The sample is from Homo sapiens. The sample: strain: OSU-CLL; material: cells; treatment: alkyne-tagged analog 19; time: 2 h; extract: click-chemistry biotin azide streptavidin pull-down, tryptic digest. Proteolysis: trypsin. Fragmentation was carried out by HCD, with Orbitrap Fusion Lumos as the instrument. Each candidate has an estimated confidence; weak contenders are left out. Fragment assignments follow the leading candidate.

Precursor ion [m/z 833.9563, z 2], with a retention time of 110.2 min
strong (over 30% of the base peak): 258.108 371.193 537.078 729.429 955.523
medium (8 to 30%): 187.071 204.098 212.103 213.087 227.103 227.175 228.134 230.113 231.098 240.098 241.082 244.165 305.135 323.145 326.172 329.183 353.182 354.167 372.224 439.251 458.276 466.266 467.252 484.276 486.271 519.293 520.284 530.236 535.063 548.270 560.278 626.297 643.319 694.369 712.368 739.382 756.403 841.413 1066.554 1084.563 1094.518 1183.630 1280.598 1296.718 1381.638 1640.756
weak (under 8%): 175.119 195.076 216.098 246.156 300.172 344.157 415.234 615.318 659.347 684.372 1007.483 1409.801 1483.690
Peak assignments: 244.17 y2 +PK, 372.22 y4 +GA, 519.29 y5 +F, 729.43 y7 +PL, 955.52 y9 +PE, 1084.56 y10 +E, 1183.63 y11 +V, 1296.72 y12 +L, 1409.80 y13 +I, 258.11 b2 +QE, 371.19 b3 +I, 484.28 b4 +L, 1066.55 y10-H2O, 240.10 b2-H2O, 241.08 b2-NH3, 353.18 b3-H2O, 354.17 b3-NH3, 466.27 b4-H2O, 467.25 b4-NH3, 230.11 a2, 227.10 EP internal, 227.18 IL internal, 326.17 VEP internal, 415.23 PLFG internal, 486.27 PLFGA internal
Candidates, best first:
#1 QEILVEPEPLFGAPK 99%
Molecular formula: C78H123N17O23
Theoretical neutral mass: 1665.8978 Da
Bonds covered: 9 of 14
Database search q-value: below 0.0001
Taxon: Homo sapiens
Neutral mass: 1665.898 Da
Residues the ladder does not order: Q1-E2, P7-E8, P9-L10, G12-A13, P14-K15